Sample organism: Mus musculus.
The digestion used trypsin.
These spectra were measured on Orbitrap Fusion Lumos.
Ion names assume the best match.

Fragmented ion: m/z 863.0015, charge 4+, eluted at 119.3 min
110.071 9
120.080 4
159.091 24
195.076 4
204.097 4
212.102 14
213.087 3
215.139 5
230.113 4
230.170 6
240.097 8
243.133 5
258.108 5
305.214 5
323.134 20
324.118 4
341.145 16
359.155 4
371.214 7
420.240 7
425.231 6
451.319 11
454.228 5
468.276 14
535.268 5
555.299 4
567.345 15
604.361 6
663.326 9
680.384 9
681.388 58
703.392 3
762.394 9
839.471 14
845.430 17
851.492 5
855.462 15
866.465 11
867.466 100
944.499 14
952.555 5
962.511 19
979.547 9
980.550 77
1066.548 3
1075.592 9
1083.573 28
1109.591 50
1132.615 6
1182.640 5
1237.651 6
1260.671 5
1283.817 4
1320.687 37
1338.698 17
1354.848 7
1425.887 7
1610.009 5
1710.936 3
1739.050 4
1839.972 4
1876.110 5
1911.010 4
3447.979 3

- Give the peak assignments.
  451.32 (y_1), 1283.82 (y_6), 1354.85 (y_7), 1425.89 (y_8), 1610.01 (y_10), 1739.05 (y_11), 1876.11 (y_12), 420.24 (b_1), 535.27 (b_2), 663.33 (b_3), 762.39 (b_4), 962.51 (b_6), 1075.59 (b_7), 1132.62 (b_8), 1260.67 (b_10), 1710.94 (b_14), 1839.97 (b_15), 1911.01 (b_16), 845.43 (b_5-H2O), 944.50 (b_6-H2O), 359.16 (internal AAES), 110.07 (H immonium), 305.21 (tag ion)

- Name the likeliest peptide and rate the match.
  1) [+304.2071]-DDQVTVIGAGVTLHEALAAAESLK[+304.2071]K[+304.2071] (0.99)